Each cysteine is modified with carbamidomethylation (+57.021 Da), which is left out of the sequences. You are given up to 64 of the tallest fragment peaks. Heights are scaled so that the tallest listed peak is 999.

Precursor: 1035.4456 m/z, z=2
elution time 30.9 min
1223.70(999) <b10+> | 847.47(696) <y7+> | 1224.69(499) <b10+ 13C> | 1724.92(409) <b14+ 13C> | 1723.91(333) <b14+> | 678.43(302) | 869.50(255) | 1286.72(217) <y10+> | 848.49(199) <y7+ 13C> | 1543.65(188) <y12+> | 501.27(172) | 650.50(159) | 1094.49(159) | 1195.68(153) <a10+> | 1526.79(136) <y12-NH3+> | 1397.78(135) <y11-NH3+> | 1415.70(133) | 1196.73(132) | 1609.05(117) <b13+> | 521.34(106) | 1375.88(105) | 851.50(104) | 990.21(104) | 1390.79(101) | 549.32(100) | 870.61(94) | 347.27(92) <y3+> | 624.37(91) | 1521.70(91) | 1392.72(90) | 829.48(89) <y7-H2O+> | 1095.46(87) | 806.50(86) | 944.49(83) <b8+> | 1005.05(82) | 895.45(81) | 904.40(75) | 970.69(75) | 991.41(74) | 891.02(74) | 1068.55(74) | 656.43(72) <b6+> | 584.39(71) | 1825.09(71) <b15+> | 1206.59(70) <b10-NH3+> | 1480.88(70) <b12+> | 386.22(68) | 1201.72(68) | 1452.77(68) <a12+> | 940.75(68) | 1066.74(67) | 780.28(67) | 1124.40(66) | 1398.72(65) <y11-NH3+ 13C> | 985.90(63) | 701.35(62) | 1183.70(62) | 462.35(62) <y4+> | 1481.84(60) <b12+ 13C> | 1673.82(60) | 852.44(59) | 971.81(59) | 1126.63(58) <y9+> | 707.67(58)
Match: VGQLEEQCQEPCQDTVK + a sodium ion in place of a proton (+21.982 Da) (site open)
ID confidence: 0.90
Measured neutral mass: 2068.877 Da

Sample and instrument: Organism: Ovis aries. Conditions of this sample: strain: Ile-de-France; material: granulosa cells from preovulatory follicles; fraction: gel band 3. The protease used was trypsin. Instrument: LTQ Orbitrap Velos. Fragment tolerance: 0.5 m/z.